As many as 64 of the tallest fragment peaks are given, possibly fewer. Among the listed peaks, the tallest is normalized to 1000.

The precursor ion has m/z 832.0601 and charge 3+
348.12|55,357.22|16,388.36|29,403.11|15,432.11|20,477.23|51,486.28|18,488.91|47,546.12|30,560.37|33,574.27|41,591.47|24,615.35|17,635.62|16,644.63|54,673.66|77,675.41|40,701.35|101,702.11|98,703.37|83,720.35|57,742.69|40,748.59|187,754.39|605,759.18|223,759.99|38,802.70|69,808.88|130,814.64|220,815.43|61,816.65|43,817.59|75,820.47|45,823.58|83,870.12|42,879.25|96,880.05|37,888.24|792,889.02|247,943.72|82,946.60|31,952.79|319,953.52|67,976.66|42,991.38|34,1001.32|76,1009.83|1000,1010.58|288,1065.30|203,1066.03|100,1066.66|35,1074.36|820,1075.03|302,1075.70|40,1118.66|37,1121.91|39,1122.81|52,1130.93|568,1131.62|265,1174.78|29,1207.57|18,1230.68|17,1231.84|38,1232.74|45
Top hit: AYLENEEEDNPTIGDMIGDKLK
Assignment confidence: confident
Modifications: none | Elemental formula: C106H168N26O41S | Monoisotopic mass: 2493.1581 Da | Share of listed intensity explained: 64% | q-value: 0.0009 | From protein: Small ribosomal subunit protein bS1 (rpsA, Q99U14) | Position in protein: 366-387 | Taxon: Staphylococcus aureus | Neutral mass: 2493.158 Da | Residues the ladder does not order: A1-Y2, P11-I13, G14-I17, G18-D19, K20-L21
Matched peaks:
348.12|55 (b3),357.22|16 (none),388.36|29 (y3),403.11|15 (none),432.11|20 (none),477.23|51 (b4),486.28|18 (none),488.91|47 (y9++),546.12|30 (none),560.37|33 (y5),574.27|41 (b5-NH3),591.47|24 (b5),615.35|17 (none),635.62|16 (none),644.63|54 (none),673.66|77 (none),675.41|40 (none),701.35|101 (y13++),702.11|98 (none),703.37|83 (b12++ or b6-NH3),720.35|57 (b6),742.69|40 (none),748.59|187 (none),754.39|605 (y20+++),759.18|223 (y14++),759.99|38 (none),802.70|69 (none),808.88|130 (none),814.64|220 (y15-H2O++),815.43|61 (none),816.65|43 (none),817.59|75 (none),820.47|45 (none),823.58|83 (y15++),870.12|42 (none),879.25|96 (y16-H2O++ or y16-NH3++),880.05|37 (none),888.24|792 (y16++),889.02|247 (none),943.72|82 (y17-H2O++),946.60|31 (none),952.79|319 (y17++),953.52|67 (none),976.66|42 (y9),991.38|34 (none),1001.32|76 (none),1009.83|1000 (y18++),1010.58|288 (none),1065.30|203 (none),1066.03|100 (none),1066.66|35 (none),1074.36|820 (y19++),1075.03|302 (none),1075.70|40 (none),1118.66|37 (none),1121.91|39 (none),1122.81|52 (none),1130.93|568 (y20++),1131.62|265 (none),1174.78|29 (b21++),1207.57|18 (b10),1230.68|17 (none),1231.84|38 (none),1232.74|45 (none)

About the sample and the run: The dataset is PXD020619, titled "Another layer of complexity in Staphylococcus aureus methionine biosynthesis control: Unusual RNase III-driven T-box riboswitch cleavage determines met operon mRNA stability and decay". The origin of the sample is Staphylococcus aureus subsp. aureus str. Newman. Sample details: strain: Newman; material: cells; medium: chemically defined medium without methionine; treatment: methionine addition after methionine deprivation; dose: 10 mM methionine. The digestion used trypsin. The fragment scans are low resolution (about ±0.5 m/z).